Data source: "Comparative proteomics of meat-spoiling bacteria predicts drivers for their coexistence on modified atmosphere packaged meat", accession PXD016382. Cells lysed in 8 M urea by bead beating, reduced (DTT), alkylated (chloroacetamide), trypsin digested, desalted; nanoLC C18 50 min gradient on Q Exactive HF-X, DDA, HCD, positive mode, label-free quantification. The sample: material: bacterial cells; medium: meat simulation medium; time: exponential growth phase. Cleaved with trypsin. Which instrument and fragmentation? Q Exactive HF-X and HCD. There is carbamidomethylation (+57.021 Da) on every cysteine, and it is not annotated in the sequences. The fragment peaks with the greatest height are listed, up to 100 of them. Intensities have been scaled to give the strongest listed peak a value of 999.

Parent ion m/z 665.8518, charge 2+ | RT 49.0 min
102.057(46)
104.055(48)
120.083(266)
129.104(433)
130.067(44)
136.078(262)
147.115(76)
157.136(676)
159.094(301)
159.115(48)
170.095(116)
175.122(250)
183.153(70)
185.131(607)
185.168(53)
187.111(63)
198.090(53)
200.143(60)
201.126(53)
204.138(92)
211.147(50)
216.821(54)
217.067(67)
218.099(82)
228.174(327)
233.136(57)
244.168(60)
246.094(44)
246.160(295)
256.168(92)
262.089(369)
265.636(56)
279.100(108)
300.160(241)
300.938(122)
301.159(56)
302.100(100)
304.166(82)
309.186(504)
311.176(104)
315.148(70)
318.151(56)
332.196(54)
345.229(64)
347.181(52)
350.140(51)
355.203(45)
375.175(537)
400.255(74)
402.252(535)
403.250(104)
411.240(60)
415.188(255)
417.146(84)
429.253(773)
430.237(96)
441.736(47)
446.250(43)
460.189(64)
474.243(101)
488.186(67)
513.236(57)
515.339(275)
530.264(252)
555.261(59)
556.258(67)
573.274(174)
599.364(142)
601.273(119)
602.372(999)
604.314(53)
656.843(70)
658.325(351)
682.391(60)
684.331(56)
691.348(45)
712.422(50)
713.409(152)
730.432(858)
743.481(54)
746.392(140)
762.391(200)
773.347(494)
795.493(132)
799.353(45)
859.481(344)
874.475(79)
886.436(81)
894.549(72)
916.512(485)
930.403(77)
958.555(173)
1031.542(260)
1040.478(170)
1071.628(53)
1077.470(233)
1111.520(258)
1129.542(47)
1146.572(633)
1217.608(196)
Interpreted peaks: [(175.122, "y1"), (246.160, "y2"), (345.229, "y3"), (402.252, "y4"), (515.339, "y5"), (602.372, "y6"), (730.432, "y7"), (916.512, "y8"), (1031.542, "y9"), (1146.572, "y10"), (1217.608, "y11"), (185.131, "b2"), (300.160, "b3"), (415.188, "b4"), (601.273, "b5"), (712.422, "y7-H2O"), (713.409, "y7-NH3"), (1129.542, "y10-NH3"), (157.136, "a2"), (573.274, "a5"), (656.843, "p-H2O(2+)"), (201.126, "internal SL"), (315.148, "internal WQ"), (417.146, "internal DDW"), (488.186, "internal ADDW"), (159.094, "imm W")]
Interpretation: LADDWQSLGVAR
ID confidence: 0.99
PTMs: none; Elemental formula: C58H91N17O19; Error: +16.0 ppm; Share of listed intensity explained: 44%; Cleavages seen: 11 of 11; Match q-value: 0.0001; Neutral mass: 1329.689 Da
Looks chimeric with: KGFAEASAYDAIDGAPEER/3 at m/z 666.32, with y2 304.166, y4 530.264, b6 604.314, y6 658.325, b7 691.348, b8 762.391, y8 886.436, b10 1040.478, b11 1111.520